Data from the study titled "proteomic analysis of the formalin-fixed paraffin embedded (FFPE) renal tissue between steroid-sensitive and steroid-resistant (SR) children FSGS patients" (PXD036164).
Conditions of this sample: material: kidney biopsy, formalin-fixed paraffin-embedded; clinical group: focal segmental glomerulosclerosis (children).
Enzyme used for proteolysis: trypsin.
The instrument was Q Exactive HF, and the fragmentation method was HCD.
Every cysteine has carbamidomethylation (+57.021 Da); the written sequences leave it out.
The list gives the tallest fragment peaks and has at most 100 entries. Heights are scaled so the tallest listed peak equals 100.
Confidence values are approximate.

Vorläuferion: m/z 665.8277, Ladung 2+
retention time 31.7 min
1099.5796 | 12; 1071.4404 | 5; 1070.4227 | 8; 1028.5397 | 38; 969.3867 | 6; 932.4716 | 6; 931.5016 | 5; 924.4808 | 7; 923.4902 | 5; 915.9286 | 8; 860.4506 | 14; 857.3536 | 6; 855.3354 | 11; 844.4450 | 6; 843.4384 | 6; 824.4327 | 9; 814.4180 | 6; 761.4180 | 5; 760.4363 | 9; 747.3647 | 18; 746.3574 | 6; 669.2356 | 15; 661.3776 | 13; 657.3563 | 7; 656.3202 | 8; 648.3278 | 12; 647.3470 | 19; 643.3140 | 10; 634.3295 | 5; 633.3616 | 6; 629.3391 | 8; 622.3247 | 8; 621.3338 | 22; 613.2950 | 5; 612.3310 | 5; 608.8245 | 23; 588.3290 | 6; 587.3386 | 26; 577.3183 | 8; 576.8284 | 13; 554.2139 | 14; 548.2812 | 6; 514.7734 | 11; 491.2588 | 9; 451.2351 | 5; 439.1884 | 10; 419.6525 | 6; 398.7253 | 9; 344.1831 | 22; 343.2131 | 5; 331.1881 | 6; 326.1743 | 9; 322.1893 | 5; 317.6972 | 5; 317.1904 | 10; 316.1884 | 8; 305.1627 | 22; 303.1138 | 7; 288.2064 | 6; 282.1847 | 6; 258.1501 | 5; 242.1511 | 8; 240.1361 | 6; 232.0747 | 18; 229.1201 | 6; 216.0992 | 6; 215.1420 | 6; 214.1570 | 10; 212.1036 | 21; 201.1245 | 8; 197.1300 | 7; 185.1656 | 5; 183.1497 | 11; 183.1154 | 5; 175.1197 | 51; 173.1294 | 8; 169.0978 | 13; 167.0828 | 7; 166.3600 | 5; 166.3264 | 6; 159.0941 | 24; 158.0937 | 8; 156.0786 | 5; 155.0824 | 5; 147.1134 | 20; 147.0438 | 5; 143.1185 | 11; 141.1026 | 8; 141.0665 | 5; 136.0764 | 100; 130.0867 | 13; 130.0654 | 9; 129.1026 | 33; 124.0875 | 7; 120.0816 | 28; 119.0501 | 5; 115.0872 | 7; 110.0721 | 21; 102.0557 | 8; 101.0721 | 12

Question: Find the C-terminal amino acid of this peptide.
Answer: That is arginine (R).

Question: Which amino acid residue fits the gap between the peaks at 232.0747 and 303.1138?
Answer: The observed gap, 71.0391, agrees with the residue mass of alanine (A), 71.0371.

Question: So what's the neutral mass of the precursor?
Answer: Evaluating 2 × (m/z − 1.00728) gives 1329.641 Da.

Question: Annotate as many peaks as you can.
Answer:
y(1) +R 175.1197
y(3) +PA 343.2131
y(5) +PF 587.3386
y(6) +C 747.3647
y(7) +L 860.4506
y(9) +PA 1028.5397
y(9)++ 514.7734
y(10) +A 1099.5796
b(2) +AC 232.0747
b(3) +A 303.1138
y(1)-NH3 158.0937
internal APA 240.1361
internal PAL 282.1847
imm(F) 120.0816

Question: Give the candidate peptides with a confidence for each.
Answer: ACAPALCPFPAR (confidence 0.99)